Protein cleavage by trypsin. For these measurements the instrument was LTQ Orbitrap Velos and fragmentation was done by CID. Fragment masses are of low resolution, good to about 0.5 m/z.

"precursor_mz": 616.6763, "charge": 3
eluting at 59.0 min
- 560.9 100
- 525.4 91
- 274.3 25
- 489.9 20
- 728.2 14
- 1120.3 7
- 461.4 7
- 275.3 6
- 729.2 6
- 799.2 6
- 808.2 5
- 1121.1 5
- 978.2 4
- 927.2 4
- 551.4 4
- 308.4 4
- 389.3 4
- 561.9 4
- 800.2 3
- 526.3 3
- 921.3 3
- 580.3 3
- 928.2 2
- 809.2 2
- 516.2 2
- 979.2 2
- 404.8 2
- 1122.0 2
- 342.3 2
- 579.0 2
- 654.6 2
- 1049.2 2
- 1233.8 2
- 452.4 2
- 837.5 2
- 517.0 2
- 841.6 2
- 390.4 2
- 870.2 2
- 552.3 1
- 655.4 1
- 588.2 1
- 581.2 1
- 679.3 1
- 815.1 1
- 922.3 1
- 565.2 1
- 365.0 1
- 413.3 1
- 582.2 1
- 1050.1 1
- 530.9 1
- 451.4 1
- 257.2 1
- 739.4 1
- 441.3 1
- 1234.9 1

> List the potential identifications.
(+304.21)-FVQELGAALPEDVR
Confidence in the match: very strong, 99%
Competing matches: none

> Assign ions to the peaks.
274.3 y2, 728.2 y6, 799.2 y7, 927.2 y9, 808.2 b4, 921.3 b5, 978.2 b6, 489.9 b6(2+), 525.4 b7(2+), 1120.3 b8, 560.9 b8(2+), 516.2 b7-18(2+), 729.2 y6 iso1, 800.2 y7 iso1, 809.2 b4 iso1, 922.3 b5 iso1, 928.2 y9 iso1, 979.2 b6 iso1, 1121.1 b8 iso1